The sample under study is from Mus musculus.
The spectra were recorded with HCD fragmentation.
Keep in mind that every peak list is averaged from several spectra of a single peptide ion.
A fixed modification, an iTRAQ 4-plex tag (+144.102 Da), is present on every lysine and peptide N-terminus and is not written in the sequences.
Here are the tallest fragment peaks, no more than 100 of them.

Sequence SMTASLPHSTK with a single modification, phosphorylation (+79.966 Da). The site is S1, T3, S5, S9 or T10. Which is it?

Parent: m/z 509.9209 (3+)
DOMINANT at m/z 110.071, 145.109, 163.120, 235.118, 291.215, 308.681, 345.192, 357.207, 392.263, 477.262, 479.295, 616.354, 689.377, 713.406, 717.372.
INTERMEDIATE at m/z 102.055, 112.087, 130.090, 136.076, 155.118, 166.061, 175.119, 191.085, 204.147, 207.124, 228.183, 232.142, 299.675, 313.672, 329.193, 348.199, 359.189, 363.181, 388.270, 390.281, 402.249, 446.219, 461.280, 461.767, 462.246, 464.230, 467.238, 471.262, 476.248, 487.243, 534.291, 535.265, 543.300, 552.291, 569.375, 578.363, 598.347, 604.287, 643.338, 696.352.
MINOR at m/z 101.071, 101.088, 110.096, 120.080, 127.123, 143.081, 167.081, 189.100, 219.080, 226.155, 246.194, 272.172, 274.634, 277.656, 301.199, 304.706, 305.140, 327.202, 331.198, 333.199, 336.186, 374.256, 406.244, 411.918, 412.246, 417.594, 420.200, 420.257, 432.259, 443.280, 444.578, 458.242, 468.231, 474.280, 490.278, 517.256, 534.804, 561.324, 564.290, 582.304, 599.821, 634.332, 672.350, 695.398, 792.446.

The peptide is SMTAS(ph)LPHSTK; the site is S5. What is seen for b3 at 464.230 and b4 at 535.265 fits S5 and does not fit T3. b1 at 232.142, b3 at 464.230 and b4 at 535.265 can be explained by S5 but not by S1. Localization to S5 is in line with y3 at 479.295, y4 at 616.354 and y5 at 713.406; localization to S9 is not.

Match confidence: very high, 98%
Peaks accounted for: y1 at 291.215; y2 at 392.263; y3 at 479.295; y4 at 616.354; y4^2 at 308.681; y5 at 713.406; y5^2 at 357.207; b1 at 232.142; b2 at 363.181; b3 at 464.230; b4 at 535.265; y2-18 at 374.256; y3-18 at 461.280; y4-18 at 598.347; y4-18^2 at 299.675; y5-18 at 695.398; y5-18^2 at 348.199; y10-98^2 at 599.821; b3-18 at 446.219; b4-18 at 517.256; b5-98 at 604.287; b6-98 at 717.372; b8-98^2 at 476.248; a1 at 204.147; parent-98^3 at 477.262; internal PH-28 at 207.124; internal PH at 235.118; H immonium at 110.071; cleaved tag at 145.109